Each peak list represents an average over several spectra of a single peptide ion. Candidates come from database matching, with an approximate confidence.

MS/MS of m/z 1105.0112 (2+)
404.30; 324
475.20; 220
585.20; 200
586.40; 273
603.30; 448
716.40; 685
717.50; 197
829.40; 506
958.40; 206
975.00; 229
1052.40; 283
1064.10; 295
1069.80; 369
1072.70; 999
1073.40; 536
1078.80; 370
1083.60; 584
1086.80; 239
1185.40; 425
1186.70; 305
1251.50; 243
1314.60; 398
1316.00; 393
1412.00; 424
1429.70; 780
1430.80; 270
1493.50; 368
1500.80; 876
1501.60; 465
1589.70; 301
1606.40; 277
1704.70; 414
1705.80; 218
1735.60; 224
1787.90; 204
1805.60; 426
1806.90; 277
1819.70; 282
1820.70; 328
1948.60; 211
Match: M[+15.9949]LEDGFADELNEIIQAC[+57.0215]PK
Conf.: 99%
Elemental formula: C94H149N23O34S2; Explained intensity: 66%; Protein match: ATP-dependent RNA helicase drs1 (drs1, Q09903)
Annotated peaks:
mz,ion
404.30,y3
475.20,y4
585.20,y5-18
586.40,y5-17
603.30,y5
716.40,y6
717.50,y6+i
829.40,y7
958.40,y8
975.00,y17^2
1072.70,y9
1185.40,y10
1251.50,b11
1314.60,y11
1429.70,y12
1430.80,y12+i
1493.50,b13
1500.80,y13
1606.40,b14
1704.70,y15
1705.80,y15+i
1787.90,b16-18
1805.60,b16
1819.70,y16
1820.70,y16+i
1948.60,y17 or b17-17

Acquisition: This sample is of Schizosaccharomyces pombe origin. Fragment ions were generated by CID. Fragment masses are of low resolution, good to about 0.5 m/z.